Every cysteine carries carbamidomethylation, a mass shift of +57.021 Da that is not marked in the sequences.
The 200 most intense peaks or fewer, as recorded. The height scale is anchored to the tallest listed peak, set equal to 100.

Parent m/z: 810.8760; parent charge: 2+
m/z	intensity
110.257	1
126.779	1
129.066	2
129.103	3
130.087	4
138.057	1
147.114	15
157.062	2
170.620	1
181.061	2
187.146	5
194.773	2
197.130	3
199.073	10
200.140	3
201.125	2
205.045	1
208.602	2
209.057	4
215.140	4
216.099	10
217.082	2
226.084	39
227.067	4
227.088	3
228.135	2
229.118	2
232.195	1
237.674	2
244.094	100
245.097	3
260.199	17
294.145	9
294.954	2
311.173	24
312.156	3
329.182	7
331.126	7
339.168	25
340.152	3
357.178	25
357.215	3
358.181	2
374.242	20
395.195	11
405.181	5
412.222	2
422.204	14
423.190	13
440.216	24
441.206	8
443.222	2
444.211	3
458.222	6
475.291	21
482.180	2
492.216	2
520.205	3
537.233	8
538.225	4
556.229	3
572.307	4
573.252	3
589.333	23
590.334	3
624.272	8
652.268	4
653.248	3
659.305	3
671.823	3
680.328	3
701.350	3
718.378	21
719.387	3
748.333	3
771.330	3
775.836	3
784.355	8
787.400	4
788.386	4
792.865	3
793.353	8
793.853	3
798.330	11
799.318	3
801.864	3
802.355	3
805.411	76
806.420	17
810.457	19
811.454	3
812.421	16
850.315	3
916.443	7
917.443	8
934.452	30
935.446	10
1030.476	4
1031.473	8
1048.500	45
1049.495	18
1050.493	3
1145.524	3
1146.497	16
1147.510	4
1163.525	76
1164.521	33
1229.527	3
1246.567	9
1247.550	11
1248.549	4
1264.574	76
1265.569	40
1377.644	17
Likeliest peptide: ENLTDNESENTNLK [confident]
Formula: C64H105N19O30 | Calculated mass: 1619.7275 Da | Mass error: +6.2 ppm | Share of listed intensity explained: 78% | From protein: Protein BCAP (ODF2L, Q9ULJ1) | Location: 135-148 | Protein's organism: Homo sapiens | Observed mass: 1619.737 Da | Order taken from the database: E1-N2
Labelled peaks:
y1 147.114
y2 260.199
y3 374.242
y4 475.291
y5 589.333
y6 718.378
y7 805.411
y8 934.452
y9 1048.500
y10 1163.525
y11 1264.574
b2 244.094
b3 357.178
b5 573.252
y1-H2O 129.103
y1-NH3 130.087
y3-NH3 357.215
y5-NH3 572.307
y6-NH3 701.350
y7-H2O 787.400
y7-NH3 788.386
y8-H2O 916.443
y9-NH3 1031.473
y10-H2O 1145.524
y10-NH3 1146.497
y11-H2O 1246.567
y11-NH3 1247.550
y11-NH3++ 624.272
y12-H2O++ 680.328
b2-H2O 226.084
b2-NH3 227.067
b3-H2O 339.168
b3-NH3 340.152
b4-H2O 440.216
b5-NH3 556.229
b7-H2O 798.330
b7-NH3 799.318
a2 216.099
a3 329.182
precursor-H2O++ 801.864
precursor-NH3++ 802.355
internal LT-CO 187.146
internal LT-H2O 197.130
internal TD-H2O 199.073
internal NL-CO 200.140
internal LT 215.140
internal TD 217.082
internal NL 228.135
internal TDN 331.126
internal NLTD 444.211
b2-H2O iso1 227.088
b2 iso1 245.097
b3 iso1 358.181
y5 iso1 590.334
y6 iso1 719.387
y7 iso1 806.420
y8-H2O iso1 917.443
y9 iso1 1049.495
y9 iso2 1050.493
y10-NH3 iso1 1147.510
y10 iso1 1164.521
y11-NH3 iso1 1248.549
y11 iso1 1265.569

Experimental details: Sample organism: Homo sapiens. The peptide ions were fragmented by HCD.